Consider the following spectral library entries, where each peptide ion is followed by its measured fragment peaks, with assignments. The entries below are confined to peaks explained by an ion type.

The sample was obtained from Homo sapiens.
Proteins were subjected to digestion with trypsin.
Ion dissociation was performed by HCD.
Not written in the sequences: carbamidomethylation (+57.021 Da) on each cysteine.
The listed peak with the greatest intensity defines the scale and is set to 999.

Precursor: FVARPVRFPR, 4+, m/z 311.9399
112.087 / 11 = imm(R-NH3),
120.081 / 563 = imm(F),
175.119 / 34 = y1,
219.149 / 85 = a2,
228.146 / 19 = AR internal,
272.171 / 32 = y2,
309.859 / 13 = y7^3+,
327.214 / 11 = VAR internal,
333.538 / 595 = y8^3+,
366.561 / 999 = y9^3+,
377.722 / 25 = y6-NH3^2+,
386.235 / 147 = y6^2+,
419.239 / 35 = y3,
455.772 / 60 = y7-NH3^2+,
491.291 / 295 = y8-NH3^2+,
540.827 / 15 = y9-NH3^2+,
558.313 / 18 = y4-NH3,
754.435 / 22 = y6-NH3
Posterior probability: 0.99